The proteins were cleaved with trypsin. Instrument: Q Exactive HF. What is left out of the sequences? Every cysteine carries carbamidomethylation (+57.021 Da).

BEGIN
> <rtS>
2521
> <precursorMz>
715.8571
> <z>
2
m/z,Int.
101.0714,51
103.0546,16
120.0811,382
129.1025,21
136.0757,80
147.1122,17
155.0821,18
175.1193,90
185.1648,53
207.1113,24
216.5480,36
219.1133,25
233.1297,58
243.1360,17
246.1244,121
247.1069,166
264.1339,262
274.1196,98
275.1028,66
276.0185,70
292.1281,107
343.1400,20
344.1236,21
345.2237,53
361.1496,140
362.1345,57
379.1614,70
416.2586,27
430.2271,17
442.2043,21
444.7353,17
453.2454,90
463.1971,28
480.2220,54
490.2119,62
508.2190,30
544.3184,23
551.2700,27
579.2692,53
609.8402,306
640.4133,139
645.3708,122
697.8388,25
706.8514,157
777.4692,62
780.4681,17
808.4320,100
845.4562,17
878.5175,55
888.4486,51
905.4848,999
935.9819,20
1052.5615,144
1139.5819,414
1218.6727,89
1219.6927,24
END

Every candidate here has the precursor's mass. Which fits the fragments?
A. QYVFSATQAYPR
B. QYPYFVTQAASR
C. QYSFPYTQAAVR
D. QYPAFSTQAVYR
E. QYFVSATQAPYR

Final answer: C, QYSFPYTQAAVR. Ion types: b and y; matched: 3 for A, 3 for B, 12 for C, 3 for D and 3 for E.

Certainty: near certain, 99%
Annotation: 101.0714 = a1; 120.0811 = F immonium; 136.0757 = Y immonium; 175.1193 = y1; 264.1339 = a2; 274.1196 = b2-H2O; 275.1028 = b2-NH3; 292.1281 = b2; 345.2237 = y3; 361.1496 = b3-H2O; 362.1345 = b3-NH3; 379.1614 = b3; 416.2586 = y4; 444.7353 = y8-NH3(2+); 453.2454 = y8(2+); 508.2190 = b4-H2O; 544.3184 = y5; 645.3708 = y6; 706.8514 = precursor-H2O(2+); 808.4320 = y7; 888.4486 = y8-NH3; 905.4848 = y8; 1052.5615 = y9; 1139.5819 = y10